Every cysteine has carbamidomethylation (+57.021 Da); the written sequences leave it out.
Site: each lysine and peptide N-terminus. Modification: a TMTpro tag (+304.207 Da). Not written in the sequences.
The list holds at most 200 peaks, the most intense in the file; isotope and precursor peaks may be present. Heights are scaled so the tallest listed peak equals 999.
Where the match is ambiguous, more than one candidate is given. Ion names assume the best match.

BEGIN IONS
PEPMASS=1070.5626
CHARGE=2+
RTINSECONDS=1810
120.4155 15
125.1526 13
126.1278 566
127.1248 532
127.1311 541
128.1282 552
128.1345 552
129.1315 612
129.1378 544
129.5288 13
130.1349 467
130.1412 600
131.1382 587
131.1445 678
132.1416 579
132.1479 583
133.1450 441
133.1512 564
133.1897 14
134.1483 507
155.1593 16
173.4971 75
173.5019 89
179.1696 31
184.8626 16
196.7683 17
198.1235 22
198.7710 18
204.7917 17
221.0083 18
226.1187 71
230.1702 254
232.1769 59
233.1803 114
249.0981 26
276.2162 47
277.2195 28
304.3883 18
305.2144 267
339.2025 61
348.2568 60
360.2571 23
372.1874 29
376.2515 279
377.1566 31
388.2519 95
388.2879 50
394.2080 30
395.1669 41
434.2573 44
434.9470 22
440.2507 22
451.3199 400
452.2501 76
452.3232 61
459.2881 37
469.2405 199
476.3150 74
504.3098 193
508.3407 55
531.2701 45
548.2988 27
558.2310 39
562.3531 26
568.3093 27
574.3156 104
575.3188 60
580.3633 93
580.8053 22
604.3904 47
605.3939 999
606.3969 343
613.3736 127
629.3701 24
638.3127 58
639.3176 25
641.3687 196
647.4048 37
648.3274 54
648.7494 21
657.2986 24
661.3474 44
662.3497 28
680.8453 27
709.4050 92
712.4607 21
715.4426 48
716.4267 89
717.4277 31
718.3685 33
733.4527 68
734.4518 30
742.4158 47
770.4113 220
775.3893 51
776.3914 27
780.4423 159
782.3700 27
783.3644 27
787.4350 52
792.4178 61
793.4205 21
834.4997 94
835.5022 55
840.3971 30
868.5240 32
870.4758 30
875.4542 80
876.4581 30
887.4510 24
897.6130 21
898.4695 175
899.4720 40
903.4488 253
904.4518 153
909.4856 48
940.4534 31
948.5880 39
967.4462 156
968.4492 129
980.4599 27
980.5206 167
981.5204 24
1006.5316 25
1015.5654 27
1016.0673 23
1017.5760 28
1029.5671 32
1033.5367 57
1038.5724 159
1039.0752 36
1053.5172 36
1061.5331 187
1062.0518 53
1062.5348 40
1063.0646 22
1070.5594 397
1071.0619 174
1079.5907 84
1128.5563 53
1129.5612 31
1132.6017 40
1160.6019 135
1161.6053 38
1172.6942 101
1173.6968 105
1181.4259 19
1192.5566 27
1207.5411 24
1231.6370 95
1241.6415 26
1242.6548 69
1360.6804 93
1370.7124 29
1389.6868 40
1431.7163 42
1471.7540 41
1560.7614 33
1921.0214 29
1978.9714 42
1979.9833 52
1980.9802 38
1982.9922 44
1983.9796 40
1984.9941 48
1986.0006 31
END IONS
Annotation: 451.32 (y1); 580.36 (y2); 709.41 (y3); 780.44 (y4); 909.49 (y5); 980.52 (y6); 1079.59 (y7); 1242.65 (y8); 1370.71 (y9); 376.25 (b1); 504.31 (b2); 641.37 (b3); 770.41 (b4); 898.47 (b5); 1061.53 (b6); 531.27 (b6^2); 1160.60 (b7); 580.81 (b7^2); 1231.64 (b8); 1360.68 (b9); 680.85 (b9^2); 1431.72 (b10); 1560.76 (b11); 562.35 (y2-18); 348.26 (a1); 476.32 (a2); 613.37 (a3); 742.42 (a4); 870.48 (a5); 1033.54 (a6); 1132.60 (a7); 1062.05 (precursor-17^2); 1070.56 (precursor^2); 377.16 (int QHE-18); 395.17 (int QHE); 558.23 (int HEQY); 305.21 (cleaved tag); 126.13 (reporter ion); 127.12 (reporter ion); 127.13 (reporter ion); 128.13 (reporter ion); 128.13 (reporter ion); 129.13 (reporter ion); 129.14 (reporter ion); 130.13 (reporter ion); 130.14 (reporter ion); 131.14 (reporter ion); 131.14 (reporter ion); 132.14 (reporter ion); 132.15 (reporter ion); 133.15 (reporter ion); 133.15 (reporter ion); 134.15 (reporter ion); 452.32 (y1 13C); 899.47 (b5 13C); 981.52 (y6 13C); 1062.53 (b6 13C); 1071.06 (precursor^2 13C); 1161.61 (b7 13C)
Potential peptides: {"AQHEQYVAEAEEK": "99%"}
Modified residues: only the fixed ones
Formula: C81[13C]14H148N20[15N]4O31
Calculated mass: 2139.1093 Da
Precursor error: +0.6 ppm
Share of listed intensity explained: 67%
Protein's organism: Rattus norvegicus
Measured neutral mass: 2139.111 Da
Residues whose order the peaks leave open: none
Likely co-fragmented peptide: M[Oxidation]ADSGGQPQLTQPGK, 2+, precursor 1070.07. Ions: 508.34 (y2); 605.39 (y3); 638.31 (b3); 733.45 (y4); 782.37 (b5); 834.50 (y5); 967.45 (b7); 1172.69 (y8); 1192.56 (b9)

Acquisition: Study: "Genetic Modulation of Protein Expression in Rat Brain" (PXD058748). The sample was taken from Rattus norvegicus. The sample: material: whole brain. Enzymatic digestion was performed using trypsin. Data were collected with HCD fragmentation on Orbitrap Fusion.